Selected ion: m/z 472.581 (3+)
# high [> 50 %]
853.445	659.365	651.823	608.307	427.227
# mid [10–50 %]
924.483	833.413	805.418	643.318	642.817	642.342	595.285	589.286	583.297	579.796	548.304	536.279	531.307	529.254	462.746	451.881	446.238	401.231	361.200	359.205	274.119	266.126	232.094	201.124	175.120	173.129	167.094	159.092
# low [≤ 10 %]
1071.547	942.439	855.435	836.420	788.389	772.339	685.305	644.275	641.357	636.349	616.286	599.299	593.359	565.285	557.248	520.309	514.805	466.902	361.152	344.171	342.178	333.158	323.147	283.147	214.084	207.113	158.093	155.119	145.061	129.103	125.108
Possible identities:
1. LSGSFAH(cam)QGLWR, probability 0.90
Modifications: carbamidomethylation on H7 | Calculated monoisotopic mass: 1414.7106 Da | Explained intensity: 65% | Cleavages seen: 11 of 11 | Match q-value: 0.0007 | Taxon: Homo sapiens | Measured neutral mass: 1414.721 Da | Stretches of unproven order: none
Fragment ions: 145.06 internal-SG; 158.09 y1-NH3; 159.09 imm. W; 173.13 a2; 175.12 y1; 201.12 b2; 214.08 internal-SGS-H2O; 232.09 internal-SGS; 266.13 internal-AH(cam); 323.15 internal-H(cam)Q; 344.17 y2-NH3; 361.20 y2; 427.23 y6++; 462.75 y7++; 466.90 prec-NH3+++; 531.31 y4; 536.28 y8++; 579.80 y9++; 599.30 y10-H2O++; 608.31 y10++; 642.34 y5-NH3; 642.82 y11-H2O++; 643.32 y11-H2O++ isotope; 651.82 y11++; 659.37 y5; 836.42 y6-NH3; 853.45 y6; 924.48 y7; 942.44 b9; 1071.55 y8

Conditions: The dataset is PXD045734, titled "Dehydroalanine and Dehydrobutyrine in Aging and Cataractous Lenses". Organism(s): Homo sapiens. Sample details: material: lens fiber cells; extract: urea-insoluble fraction; lens region: outer nucleus. Protein cleavage by trypsin. Instrument: Q Exactive; fragmentation: HCD.